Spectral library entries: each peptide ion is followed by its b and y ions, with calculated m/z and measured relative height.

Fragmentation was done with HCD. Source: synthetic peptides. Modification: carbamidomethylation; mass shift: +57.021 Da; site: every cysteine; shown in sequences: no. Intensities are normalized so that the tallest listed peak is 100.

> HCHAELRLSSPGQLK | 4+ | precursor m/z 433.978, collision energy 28
{147.113, 92%}[y1] {218.082, 58%}[b3^2+]
{253.600, 25%}[b4^2+] {260.197, 33%}[y2]
{271.668, 50%}[y5^2+] {298.097, 25%}[b2]
{318.121, 8%}[b5^2+] {368.850, 17%}[b9^3+]
{397.861, 33%}[b10^3+] {433.586, 92%}[y12^3+]
{435.156, 33%}[b3] {445.277, 33%}[y4]
{449.219, 25%}[b12^3+] {479.272, 8%}[y13^3+]
{491.905, 8%}[b13^3+] {532.616, 25%}[y14^3+]
{542.330, 58%}[y5] {549.835, 75%}[y10^2+]
{552.772, 33%}[b9^2+] {596.288, 100%}[b10^2+]
{614.356, 67%}[y11^2+] {649.875, 58%}[y12^2+]
{673.325, 75%}[b12^2+] {737.354, 50%}[b13^2+]

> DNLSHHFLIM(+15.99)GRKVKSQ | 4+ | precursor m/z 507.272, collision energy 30
{147.076, 27%}[y1] {230.077, 70%}[b2]
{234.108, 12%}[y2] {249.161, 8%}[y6^3+]
{343.161, 4%}[b3] {352.659, 3%}[b6^2+]
{362.203, 4%}[y3] {401.748, 2%}[y7^2+]
{426.193, 4%}[b7^2+] {441.592, 7%}[y11^3+]
{475.266, 10%}[y8^2+] {487.278, 49%}[y12^3+]
{531.808, 28%}[y9^2+] {532.965, 41%}[y13^3+]
{555.628, 2%}[b14^3+] {561.975, 100%}[y14^3+]
{567.252, 2%}[b5] {588.350, 27%}[y10^2+]
{598.326, 6%}[b15^3+] {599.670, 90%}[y15^3+]
{627.337, 10%}[b16^3+] {637.684, 9%}[y16^3+]
{661.884, 31%}[y11^2+] {704.311, 5%}[b6]
{730.414, 34%}[y12^2+] {798.943, 2%}[y13^2+]

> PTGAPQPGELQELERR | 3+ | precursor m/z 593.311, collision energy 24
{166.114, 4%}[y2^2+] {199.108, 16%}[b2]
{256.129, 6%}[b3] {327.166, 25%}[b4]
{331.220, 1%}[y2] {472.270, 1%}[y7^2+]
{552.278, 1%}[b6] {613.828, 8%}[y10^2+]
{677.857, 2%}[y11^2+] {726.384, 100%}[y12^2+]
{761.902, 6%}[y13^2+] {790.413, 80%}[y14^2+]
{840.937, 48%}[y15^2+]

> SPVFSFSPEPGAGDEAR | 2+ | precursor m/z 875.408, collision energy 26
{175.119, 2%}[y1] {185.092, 10%}[b2]
{246.156, 4%}[y2] {284.160, 27%}[b3]
{375.199, 6%}[y3] {431.229, 21%}[b4]
{451.204, 2%}[y9^2+] {499.731, 3%}[y10^2+]
{518.261, 13%}[b5] {543.247, 2%}[y11^2+]
{547.247, 6%}[y5] {618.284, 1%}[y6]
{665.329, 9%}[b6] {675.306, 2%}[y7]
{733.831, 6%}[y14^2+] {752.361, 18%}[b7]
{772.358, 43%}[y8] {831.892, 4%}[y16^2+]
{901.401, 4%}[y9] {978.457, 9%}[b9]
{998.454, 100%}[y10] {1085.486, 57%}[y11]
{1203.568, 1%}[b12] {1232.554, 30%}[y12]
{1319.586, 40%}[y13] {1466.655, 24%}[y14]
{1565.723, 5%}[y15]

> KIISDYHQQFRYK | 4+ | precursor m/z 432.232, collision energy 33
{147.113, 55%}[y1] {242.186, 9%}[b2]
{310.176, 13%}[y2] {336.179, 26%}[y7^3+]
{355.270, 4%}[b3] {390.533, 26%}[y8^3+]
{435.235, 11%}[y6^2+] {466.277, 13%}[y3]
{503.764, 60%}[y7^2+] {557.329, 13%}[b5]
{585.296, 32%}[y8^2+] {613.346, 15%}[y4]
{642.810, 15%}[y9^2+] {686.326, 100%}[y10^2+]
{741.404, 26%}[y5] {742.868, 21%}[y11^2+]
{869.463, 32%}[y6] {1006.522, 6%}[y7]

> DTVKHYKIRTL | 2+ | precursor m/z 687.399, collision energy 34
{132.102, 2%}[y1] {217.082, 22%}[b2]
{316.150, 3%}[b3] {389.251, 14%}[y3]
{465.780, 39%}[y7^2+] {502.335, 14%}[y4]
{529.827, 24%}[y8^2+] {571.327, 7%}[b9^2+]
{579.361, 13%}[y9^2+] {581.304, 3%}[b5]
{621.851, 5%}[b10^2+] {629.885, 15%}[y10^2+]
{630.430, 28%}[y5] {744.367, 7%}[b6]
{793.493, 80%}[y6] {930.552, 100%}[y7]
{1058.647, 22%}[y8] {1157.715, 4%}[y9]

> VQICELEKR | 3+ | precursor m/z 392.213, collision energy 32
{175.119, 66%}[y1] {228.134, 32%}[b2]
{273.174, 6%}[y4^2+] {303.214, 100%}[y2]
{337.695, 5%}[y5^2+] {341.218, 2%}[b3]
{417.711, 100%}[y6^2+] {432.257, 53%}[y3]
{474.253, 25%}[y7^2+] {538.282, 3%}[y8^2+]
{545.341, 71%}[y4] {674.383, 74%}[y5]
{834.414, 99%}[y6] {947.498, 4%}[y7]

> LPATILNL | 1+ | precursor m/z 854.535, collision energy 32
{211.144, 14%}[b2] {246.145, 10%}[y2]
{282.181, 12%}[b3] {359.229, 6%}[y3]
{383.229, 100%}[b4] {496.313, 73%}[b5]
{573.361, 2%}[y5] {609.397, 18%}[b6]
{723.440, 13%}[b7] {741.451, 11%}[y7]

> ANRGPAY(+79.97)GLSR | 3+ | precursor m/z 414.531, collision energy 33
{175.119, 44%}[y1] {188.121, 4%}[y3^2+]
{200.109, 7%}[b4^2+] {262.151, 44%}[y2]
{342.188, 19%}[b3] {375.235, 16%}[y3]
{399.210, 35%}[b4] {422.192, 10%}[y7^2+]
{432.257, 100%}[y4] {496.263, 12%}[b5]
{528.753, 22%}[y9^2+] {567.300, 41%}[b6]
{585.774, 52%}[y10^2+] {675.286, 55%}[y5]
{746.323, 28%}[y6] {867.351, 5%}[b8]
{900.398, 8%}[y8]